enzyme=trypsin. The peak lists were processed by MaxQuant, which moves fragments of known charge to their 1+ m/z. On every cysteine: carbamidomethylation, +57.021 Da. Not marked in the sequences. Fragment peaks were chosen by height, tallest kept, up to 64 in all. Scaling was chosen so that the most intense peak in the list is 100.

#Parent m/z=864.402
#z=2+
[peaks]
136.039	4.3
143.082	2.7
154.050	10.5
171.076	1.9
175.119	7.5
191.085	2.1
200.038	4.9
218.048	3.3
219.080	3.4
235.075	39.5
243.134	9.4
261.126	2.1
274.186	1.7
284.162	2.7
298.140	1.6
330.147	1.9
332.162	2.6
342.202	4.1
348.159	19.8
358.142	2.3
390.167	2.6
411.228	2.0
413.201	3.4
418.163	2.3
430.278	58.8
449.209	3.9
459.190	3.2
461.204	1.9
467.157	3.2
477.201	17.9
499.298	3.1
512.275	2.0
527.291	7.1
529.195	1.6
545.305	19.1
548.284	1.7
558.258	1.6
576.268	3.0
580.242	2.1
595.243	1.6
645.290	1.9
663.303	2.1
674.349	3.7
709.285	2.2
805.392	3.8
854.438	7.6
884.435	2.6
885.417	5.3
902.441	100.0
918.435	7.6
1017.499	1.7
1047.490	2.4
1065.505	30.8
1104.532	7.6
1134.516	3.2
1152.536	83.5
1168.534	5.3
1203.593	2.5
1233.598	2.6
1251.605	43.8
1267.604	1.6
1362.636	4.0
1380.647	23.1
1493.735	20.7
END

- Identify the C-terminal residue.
  It is arginine (R).

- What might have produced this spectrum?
  SM[+15.9949]LEVSYPMEN[+0.9840]GVVR (confidence 99%)

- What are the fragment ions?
  y1 175.119, y2 274.186, y4 430.278, y5 545.305, y6 674.349, y7 805.392, y8 902.441, y9 1065.505, y10 1152.536, y11 1251.605, y12 1380.647, y13 1493.735, b2 235.075, b3 348.159, b4 477.201, b5 576.268, b6 663.303, y8-H2O 884.435, y8-NH3 885.417, y9-H2O 1047.490, y10-H2O 1134.516, y11-H2O 1233.598, y12-H2O 1362.636, b2-CH4SO 171.076, b3-CH4SO 284.162, b3-H2O 330.147, b4-CH4SO 413.201, b4-H2O 459.190, b5-CH4SO 512.275, b5-H2O 558.258, b6-H2O 645.290, a4 449.209, int(LE) 243.134, int(M[+15.9949]L) 261.126, int(LEV) 342.202, int(PME) 358.142, int(M[+15.9949]LE) 390.167

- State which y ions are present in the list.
  y1, y2, y4, y5, y6, y7, y8, y9, y10, y11, y12 and y13.

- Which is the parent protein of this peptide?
  Actin-related protein 2 isoform X1 (LOC118276877, A0A9R0EQJ8, Spodoptera frugiperda), residues 76 to 90 (not unique: other genes encoding it, 2).

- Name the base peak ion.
  The peak at m/z 902.441 is y8: the last 8 residues (PMENGVVR), charge 1+.